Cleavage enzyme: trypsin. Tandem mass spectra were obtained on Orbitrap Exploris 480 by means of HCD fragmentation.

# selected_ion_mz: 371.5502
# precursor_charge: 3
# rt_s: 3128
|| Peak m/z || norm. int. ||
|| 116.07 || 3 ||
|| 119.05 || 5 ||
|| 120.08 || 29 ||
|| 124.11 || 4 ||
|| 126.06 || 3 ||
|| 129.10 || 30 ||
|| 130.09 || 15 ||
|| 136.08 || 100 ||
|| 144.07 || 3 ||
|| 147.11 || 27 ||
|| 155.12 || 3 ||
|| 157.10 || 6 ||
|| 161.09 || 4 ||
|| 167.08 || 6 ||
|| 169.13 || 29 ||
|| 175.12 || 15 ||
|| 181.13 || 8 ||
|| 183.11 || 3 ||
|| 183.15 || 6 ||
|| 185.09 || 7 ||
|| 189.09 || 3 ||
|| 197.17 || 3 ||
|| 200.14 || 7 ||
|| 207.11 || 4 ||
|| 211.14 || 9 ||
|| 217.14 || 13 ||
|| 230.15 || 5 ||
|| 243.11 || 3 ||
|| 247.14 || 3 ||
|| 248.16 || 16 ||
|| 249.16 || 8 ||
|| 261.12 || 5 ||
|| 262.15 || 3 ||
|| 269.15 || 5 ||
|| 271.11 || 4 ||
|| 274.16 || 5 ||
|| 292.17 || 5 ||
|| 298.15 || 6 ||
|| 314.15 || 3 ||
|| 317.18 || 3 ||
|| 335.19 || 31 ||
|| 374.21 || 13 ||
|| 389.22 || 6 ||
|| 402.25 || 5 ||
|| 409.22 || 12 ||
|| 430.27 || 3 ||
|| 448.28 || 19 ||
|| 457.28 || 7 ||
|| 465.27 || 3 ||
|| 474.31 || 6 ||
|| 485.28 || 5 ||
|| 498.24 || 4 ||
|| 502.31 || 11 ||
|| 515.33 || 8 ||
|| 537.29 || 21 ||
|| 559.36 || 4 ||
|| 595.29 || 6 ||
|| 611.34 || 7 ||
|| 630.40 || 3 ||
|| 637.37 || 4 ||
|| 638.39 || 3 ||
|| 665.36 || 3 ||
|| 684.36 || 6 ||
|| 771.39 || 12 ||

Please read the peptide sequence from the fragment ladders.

The 3+ precursor at m/z 371.5502 corresponds to a neutral mass of 1111.629 Da.

y-ion series, C-terminus onward, starting at 19.018 (water plus a proton):
y1 147.11: +128.09 = K
y2 248.16: +101.05 = T
y3 335.19: +87.03 = S
y4 448.28: +113.09 = L/I
y5 611.34: +163.06 = Y
How far from the last y ion to MH+? 501.30 = a stretch that the mass alone does not identify

b series, reading in from the N-terminus, initial value a proton (1.007):
b2 292.17: +291.16 = perhaps K + Y (order unknown)
b3 389.22: +97.05 = P
b4 502.31: +113.09 = L/I
b5 665.36: +163.05 = Y

So far the sequence reads <291.16>PLYLSTK, with masses in place of the unread parts. L = Leu or Ile.

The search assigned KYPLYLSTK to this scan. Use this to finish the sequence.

291.16: KY, 291.158 by calculation
The peptide's calculated mass is 1111.628 Da.

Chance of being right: 99%
Matched peaks:
  116.07 y2-NH3^2+
  129.10 y1-H2O
  130.09 y1-NH3
  136.08 immonium Y
  147.11 y1
  161.09 int. ST-CO
  183.15 int. PL-CO
  189.09 int. ST
  211.14 int. PL
  230.15 y2-H2O
  248.16 y2
  261.12 int. YP
  274.16 b2-H2O
  292.17 b2
  317.18 y3-H2O
  335.19 y3
  374.21 int. YPL
  389.22 b3
  430.27 y4-H2O
  448.28 y4
  474.31 a4
  485.28 b4-NH3
  502.31 b4
  611.34 y5
  637.37 a5
  665.36 b5